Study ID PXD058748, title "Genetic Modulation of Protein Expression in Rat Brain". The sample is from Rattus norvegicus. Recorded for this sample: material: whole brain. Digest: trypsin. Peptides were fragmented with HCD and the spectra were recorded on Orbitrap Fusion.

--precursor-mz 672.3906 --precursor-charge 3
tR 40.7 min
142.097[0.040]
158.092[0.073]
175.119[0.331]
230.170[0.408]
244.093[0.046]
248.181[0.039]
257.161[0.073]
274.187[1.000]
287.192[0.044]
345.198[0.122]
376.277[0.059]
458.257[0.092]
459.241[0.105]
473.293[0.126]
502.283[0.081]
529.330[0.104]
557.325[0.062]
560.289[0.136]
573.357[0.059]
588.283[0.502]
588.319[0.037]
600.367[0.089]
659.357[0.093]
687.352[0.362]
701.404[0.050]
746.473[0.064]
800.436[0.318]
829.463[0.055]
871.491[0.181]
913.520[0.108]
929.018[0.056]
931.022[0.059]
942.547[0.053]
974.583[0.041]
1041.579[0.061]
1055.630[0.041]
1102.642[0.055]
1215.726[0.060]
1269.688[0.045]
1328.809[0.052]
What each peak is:
175.12,y1
274.19,y2
746.47,y4
974.58,y6
1102.64,y7
1215.73,y8
1328.81,y9
345.20,b1
459.24,b2
588.28,b3
687.35,b4
800.44,b5
913.52,b6
1041.58,b7
1269.69,b9
871.49,b11++
158.09,y1-NH3
257.16,y2-NH3
560.29,a3
659.36,a4
244.09,internal NE
473.29,internal DK[TMT6plex]
588.32,internal DK[TMT6plex]D
701.40,internal IDK[TMT6plex]D
230.17,whole tag
Peptide: [TMT6plex]-DNEVLLQIDK[TMT6plex]DVR, 0.99
Elemental formula: C82[13C]8H153N21[15N]2O28 | Calculated mass: 2014.1464 Da | Precursor mass error: +1.7 ppm | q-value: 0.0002 | From protein: TBC1 domain family, member 13 (Tbc1d13, A0ABK0LAM5) | Protein positions: 177-189 | Organism: Rattus norvegicus | Residues the ladder does not order: I8-D9, K10-D11